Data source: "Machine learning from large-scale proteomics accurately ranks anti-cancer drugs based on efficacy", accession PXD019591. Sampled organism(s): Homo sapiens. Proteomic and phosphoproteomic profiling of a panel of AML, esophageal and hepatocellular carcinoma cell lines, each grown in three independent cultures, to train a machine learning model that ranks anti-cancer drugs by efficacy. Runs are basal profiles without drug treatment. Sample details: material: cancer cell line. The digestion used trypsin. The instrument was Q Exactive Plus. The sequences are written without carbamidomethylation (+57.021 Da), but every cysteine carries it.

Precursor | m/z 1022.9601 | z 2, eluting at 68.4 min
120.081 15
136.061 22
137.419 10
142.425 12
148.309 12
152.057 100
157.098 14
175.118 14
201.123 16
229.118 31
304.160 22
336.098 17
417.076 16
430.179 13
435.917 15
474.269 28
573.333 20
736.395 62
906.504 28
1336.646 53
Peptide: DLVDS[+79.9663]VDDAEGLYVAVER (90%)
PTMs: phosphorylation on S5 | Formula: C84H134N21O36P | Matched intensity: 53% | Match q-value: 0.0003 | Species: Homo sapiens
What each peak is: 175.118: y1 +R, 304.160: y2 +E, 474.269: y4 +AV, 573.333: y5 +V, 736.395: y6 +Y, 906.504: y8 +GL, 1336.646: y12, 229.118: b2 +DL, 201.123: a2